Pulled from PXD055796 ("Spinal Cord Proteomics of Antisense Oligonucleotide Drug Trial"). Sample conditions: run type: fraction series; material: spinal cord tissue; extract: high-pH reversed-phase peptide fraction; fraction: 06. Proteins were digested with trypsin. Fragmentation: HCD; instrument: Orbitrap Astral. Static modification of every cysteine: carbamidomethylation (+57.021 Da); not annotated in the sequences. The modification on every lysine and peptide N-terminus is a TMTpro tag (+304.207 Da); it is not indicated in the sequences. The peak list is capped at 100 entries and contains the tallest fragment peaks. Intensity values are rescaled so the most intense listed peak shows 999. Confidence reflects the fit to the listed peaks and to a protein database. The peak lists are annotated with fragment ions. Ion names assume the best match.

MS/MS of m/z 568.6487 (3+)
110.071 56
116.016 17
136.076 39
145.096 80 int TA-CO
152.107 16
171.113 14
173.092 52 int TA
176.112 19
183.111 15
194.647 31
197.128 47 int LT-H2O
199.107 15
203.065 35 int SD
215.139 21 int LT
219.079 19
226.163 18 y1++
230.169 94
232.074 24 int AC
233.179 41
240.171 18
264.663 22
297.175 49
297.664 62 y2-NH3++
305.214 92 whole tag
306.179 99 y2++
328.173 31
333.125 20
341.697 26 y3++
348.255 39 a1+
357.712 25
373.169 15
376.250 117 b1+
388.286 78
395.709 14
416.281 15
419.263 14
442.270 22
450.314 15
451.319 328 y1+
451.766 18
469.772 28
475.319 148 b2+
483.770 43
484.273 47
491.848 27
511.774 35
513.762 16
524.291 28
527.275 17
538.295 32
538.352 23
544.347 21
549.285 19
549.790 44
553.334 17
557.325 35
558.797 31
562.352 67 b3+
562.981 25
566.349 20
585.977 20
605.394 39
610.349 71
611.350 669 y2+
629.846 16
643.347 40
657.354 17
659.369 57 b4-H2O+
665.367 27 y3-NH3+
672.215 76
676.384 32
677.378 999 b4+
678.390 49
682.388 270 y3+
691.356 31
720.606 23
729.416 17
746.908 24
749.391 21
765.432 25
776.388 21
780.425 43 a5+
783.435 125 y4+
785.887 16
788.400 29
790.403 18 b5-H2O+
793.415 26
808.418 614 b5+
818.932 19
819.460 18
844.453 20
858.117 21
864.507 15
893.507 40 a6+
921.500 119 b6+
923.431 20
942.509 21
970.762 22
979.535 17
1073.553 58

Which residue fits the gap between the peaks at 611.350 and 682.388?
The gap comes to 71.038. The residue that fits is alanine (A), residue mass 71.037.

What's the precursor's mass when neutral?
1702.924 Da, from (m/z − 1.00728) × 3.

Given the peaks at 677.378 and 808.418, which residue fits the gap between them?
Observed 131.040, residue mass 131.040, matched to methionine (M).

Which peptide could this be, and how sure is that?
  AVSDMLTACK (confidence 99%)

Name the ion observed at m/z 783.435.
m/z 783.435 is y4+: the last 4 residues (TACK), charge 1+.

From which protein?
Talin-2 (TLN2, Q9Y4G6), residues 2212 to 2221.

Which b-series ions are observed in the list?
b1, b2, b3, b4, b5 and b6.